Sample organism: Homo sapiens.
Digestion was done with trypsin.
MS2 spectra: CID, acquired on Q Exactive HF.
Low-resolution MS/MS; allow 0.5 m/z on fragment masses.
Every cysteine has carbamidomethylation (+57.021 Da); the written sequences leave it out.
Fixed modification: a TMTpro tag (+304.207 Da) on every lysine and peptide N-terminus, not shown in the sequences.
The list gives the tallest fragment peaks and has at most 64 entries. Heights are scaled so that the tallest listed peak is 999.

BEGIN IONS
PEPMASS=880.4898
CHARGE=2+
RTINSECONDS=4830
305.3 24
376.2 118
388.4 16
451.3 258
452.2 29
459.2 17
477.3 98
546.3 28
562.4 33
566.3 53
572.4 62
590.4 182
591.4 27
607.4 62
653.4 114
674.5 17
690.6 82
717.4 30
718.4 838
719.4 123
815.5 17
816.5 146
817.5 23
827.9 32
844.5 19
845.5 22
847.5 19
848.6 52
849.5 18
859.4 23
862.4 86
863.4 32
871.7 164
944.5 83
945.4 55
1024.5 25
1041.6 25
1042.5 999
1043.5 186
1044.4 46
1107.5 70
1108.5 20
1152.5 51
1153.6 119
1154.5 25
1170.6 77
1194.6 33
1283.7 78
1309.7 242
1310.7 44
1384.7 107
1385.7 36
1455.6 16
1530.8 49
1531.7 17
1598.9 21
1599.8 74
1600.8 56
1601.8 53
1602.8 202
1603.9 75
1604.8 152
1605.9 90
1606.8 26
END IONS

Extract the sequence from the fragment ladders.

The precursor is at m/z 880.4898, its charge is 2+, and its neutral mass is 1758.965 Da.

y ladder, starting at 19.018 for water plus a proton, read from the C-terminus:
y1 451.3: +432.3 = K(+304.21)
y2 566.3: +115.0 = D
y3 653.4: +87.1 = S
y4 816.5: +163.1 = Y
y6 1042.5: +226.0 = perhaps E + P, or L/I + L/I (order unknown)
y7 1170.6: +128.1 = Q
y8 1283.7: +113.1 = L/I
y9 1384.7: +101.0 = T
Subtracting the last y ion from MH+: 375.3 = A with the terminal +304.21

Starting from a proton (1.007), the b series reads from the N-terminus:
b1 376.2: +375.2 = A with the terminal +304.21
b2 477.3: +101.1 = T
b3 590.4: +113.1 = L/I
b4 718.4: +128.0 = Q
b5 815.5: +97.1 = P
b6 944.5: +129.0 = E
b7 1107.5: +163.0 = Y
b8 1194.6: +87.1 = S
b9 1309.7: +115.1 = D
How far from the last b ion to MH+ minus water? 432.3 = K(+304.21)

The matching sequence is ATLQPEYSDK, which has a calculated mass of 1758.965 Da. The steps do not tell L from I, so the letters chosen there are not shown by the ladders.

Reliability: almost certain, 99%
Fragment assignments:
376.2 b_1
451.3 y_1
452.2 y_1 M+1
459.2 b_2-H2O
477.3 b_2
562.4 a_3
566.3 y_2
572.4 b_3-H2O
590.4 b_3
591.4 b_3 M+1
653.4 y_3
690.6 a_4
718.4 b_4
719.4 b_4 M+1
815.5 b_5
816.5 y_4
817.5 y_4 M+1
871.7 parent-H2O++
944.5 b_6
1024.5 y_6-H2O
1042.5 y_6
1043.5 y_6 M+1
1107.5 b_7
1108.5 b_7 M+1
1152.5 y_7-H2O
1153.6 y_7-NH3
1154.5 y_7-NH3 M+1
1170.6 y_7
1194.6 b_8
1283.7 y_8
1309.7 b_9
1310.7 b_9 M+1
1384.7 y_9
1385.7 y_9 M+1